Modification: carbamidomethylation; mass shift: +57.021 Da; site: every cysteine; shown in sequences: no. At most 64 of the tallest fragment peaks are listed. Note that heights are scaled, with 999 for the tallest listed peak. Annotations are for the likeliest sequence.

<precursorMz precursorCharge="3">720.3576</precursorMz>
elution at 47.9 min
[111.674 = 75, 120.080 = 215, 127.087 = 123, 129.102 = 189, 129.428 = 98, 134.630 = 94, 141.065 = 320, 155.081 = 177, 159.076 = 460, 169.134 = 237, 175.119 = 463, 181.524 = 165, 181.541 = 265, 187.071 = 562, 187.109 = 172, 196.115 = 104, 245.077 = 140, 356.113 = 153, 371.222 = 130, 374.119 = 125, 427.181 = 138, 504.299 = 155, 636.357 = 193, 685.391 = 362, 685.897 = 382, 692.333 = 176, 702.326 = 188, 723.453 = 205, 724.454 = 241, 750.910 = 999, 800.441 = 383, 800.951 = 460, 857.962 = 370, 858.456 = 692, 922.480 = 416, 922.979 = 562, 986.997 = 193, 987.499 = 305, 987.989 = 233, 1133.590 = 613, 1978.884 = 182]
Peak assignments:
| m/z | ion |
|---|---|
| 175.12 | y1 +R |
| 723.45 | y6 |
| 685.39 | y11²⁺ |
| 750.91 | y12²⁺ +M |
| 800.44 | y13²⁺ +V |
| 857.96 | y14²⁺ +D |
| 922.48 | y15²⁺ +E |
| 987.00 | y16²⁺ +E |
| 187.07 | b2 +GE |
| 159.08 | a2 |
| 374.12 | internal EED |
| 685.90 | y11²⁺ isotope |
| 922.98 | y15²⁺ isotope |
| 987.50 | y16²⁺ isotope |
Assignment: GEEEDVMVNNYRPLQPLR (very likely, 90%)
Modified residues: none
Molecular formula: C92H147N27O31S
Error: +1.5 ppm
Matched intensity: 49%
From protein: Carbonic anhydrase 5A, mitochondrial (Ca5a, P23589)
Location: 265-282
Precursor neutral mass: 2158.051 Da

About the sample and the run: The sample was sourced from Mus musculus. The digesting enzyme was trypsin. Run on LTQ Orbitrap Elite, fragmented with HCD.